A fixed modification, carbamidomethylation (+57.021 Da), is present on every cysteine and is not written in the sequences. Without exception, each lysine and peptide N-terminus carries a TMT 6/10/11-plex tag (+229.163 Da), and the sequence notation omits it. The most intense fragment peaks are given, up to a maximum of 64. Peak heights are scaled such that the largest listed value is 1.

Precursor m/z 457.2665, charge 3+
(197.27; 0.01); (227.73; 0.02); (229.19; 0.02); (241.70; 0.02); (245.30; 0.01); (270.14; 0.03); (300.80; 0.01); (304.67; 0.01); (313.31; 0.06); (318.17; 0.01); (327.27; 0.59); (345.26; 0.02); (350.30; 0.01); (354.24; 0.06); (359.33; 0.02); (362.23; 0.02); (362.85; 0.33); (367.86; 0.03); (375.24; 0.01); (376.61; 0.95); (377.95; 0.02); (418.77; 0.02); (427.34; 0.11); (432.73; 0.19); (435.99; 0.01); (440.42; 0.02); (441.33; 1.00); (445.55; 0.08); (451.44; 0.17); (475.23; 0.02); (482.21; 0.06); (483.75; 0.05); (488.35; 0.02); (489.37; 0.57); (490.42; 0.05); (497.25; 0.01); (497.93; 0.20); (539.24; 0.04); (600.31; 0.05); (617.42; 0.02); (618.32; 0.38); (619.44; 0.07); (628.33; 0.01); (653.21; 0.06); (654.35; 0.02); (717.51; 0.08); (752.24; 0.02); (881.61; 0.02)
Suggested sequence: DHGNVEIK
Chance of being right: 99%
Next best: none
Modified residues: only the fixed ones; Calculated monoisotopic mass: 1368.7767 Da; Mass error: +0.7 ppm; Intensity explained: 78%; Bond coverage: 6 of 7; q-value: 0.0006; Source protein: phosphoglycerate mutase (2,3-diphosphoglycerate-independent) (iPGM, A0SNX3); Protein positions: 486-493; Observed mass: 1368.778 Da; Cleavage: one end was not made by the enzyme; Order not fixed by the main ion series: D1-H2
Fragment ions: y2 (489.37), y3 (618.32), y4 (717.51), b2 (482.21), b3 (539.24), b3^2+ (270.14), b4 (653.21), b4^2+ (327.27), b5 (752.24), b5^2+ (376.61), b6 (881.61), b6^2+ (441.33), b7^2+ (497.93), y3-H2O (600.31), b5-H2O^2+ (367.86), precursor-H2O^3+ (451.44), y2 isotope (490.42), y3 isotope (619.44), b4 isotope (654.35)

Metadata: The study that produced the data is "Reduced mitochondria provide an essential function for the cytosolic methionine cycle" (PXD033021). organism=Paratrimastix pyriformis. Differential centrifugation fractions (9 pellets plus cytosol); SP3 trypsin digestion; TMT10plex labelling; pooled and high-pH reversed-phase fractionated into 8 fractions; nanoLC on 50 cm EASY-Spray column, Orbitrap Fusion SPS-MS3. Experimental condition: material: cells; tmt channels: differential centrifugation subcellular fractions (LOPIT). The proteins underwent trypsin digestion. Acquisition details: instrument Orbitrap Fusion, fragmentation CID. The fragment scans are low resolution (about ±0.5 m/z).